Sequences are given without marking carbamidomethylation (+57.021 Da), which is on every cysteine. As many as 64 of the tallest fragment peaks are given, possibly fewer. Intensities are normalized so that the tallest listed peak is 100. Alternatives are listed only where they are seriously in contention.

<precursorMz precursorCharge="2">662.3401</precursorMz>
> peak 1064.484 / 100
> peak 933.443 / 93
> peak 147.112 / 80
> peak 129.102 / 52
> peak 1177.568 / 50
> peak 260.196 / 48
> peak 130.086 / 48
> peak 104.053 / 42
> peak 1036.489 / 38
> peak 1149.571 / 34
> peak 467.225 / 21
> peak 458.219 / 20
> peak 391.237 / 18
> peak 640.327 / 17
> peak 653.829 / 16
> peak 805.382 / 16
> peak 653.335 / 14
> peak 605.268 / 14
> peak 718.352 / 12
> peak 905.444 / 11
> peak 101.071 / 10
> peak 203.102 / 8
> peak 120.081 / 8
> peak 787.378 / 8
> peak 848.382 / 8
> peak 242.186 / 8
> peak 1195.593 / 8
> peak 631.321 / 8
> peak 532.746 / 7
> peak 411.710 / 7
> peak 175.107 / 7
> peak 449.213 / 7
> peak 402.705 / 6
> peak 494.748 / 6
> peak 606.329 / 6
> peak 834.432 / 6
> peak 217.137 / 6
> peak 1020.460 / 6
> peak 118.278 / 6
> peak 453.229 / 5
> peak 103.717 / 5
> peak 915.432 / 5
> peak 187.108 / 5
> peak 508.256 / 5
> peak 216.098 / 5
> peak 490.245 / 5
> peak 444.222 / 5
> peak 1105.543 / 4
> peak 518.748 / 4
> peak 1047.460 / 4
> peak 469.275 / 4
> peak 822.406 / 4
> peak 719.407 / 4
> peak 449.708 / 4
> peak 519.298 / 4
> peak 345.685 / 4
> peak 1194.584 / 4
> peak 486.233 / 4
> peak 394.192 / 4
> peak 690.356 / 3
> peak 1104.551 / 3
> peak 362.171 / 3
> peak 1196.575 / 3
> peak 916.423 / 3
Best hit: TTMRDLSQMLK 0.99
PTMs: none; Precursor mass error: -2.3 ppm; Bonds covered: 8 of 10; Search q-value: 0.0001; Neutral mass: 1322.666 Da
Assignments:
1064.48	b(9)
933.44	b(8)
147.11	y(1)
129.10	y(1)-H2O
1177.57	b(10)
260.20	y(2)
130.09	y(1)-NH3
104.05	imm(M)
1036.49	a(9)
1149.57	a(10)
467.23	b(8)^2
458.22	b(8)-H2O^2
391.24	y(3)
653.83	prec-NH3^2
805.38	b(7)
653.34	prec-H2O^2
605.27	b(5)
718.35	b(6)
905.44	a(8)
101.07	imm(Q)
203.10	b(2)
787.38	b(7)-H2O
242.19	y(2)-H2O
532.75	b(9)^2
175.11	a(2)
606.33	y(5)
834.43	y(7)
915.43	b(8)-H2O
216.10	SQ internal
490.25	b(4)
1047.46	b(9)-NH3
719.41	y(6)
519.30	y(4)
394.19	b(7)-H2O^2
690.36	a(6)
1104.55	y(9)-NH3
916.42	b(8)-NH3

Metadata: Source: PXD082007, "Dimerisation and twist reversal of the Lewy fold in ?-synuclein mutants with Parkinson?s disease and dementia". The sample comes from Homo sapiens. The sample: material: brain; extract: sarkosyl-insoluble fraction; method: label-free LC-MS/MS, Q Exactive Plus. For digestion, trypsin was used. MS2 fragmentation method: HCD.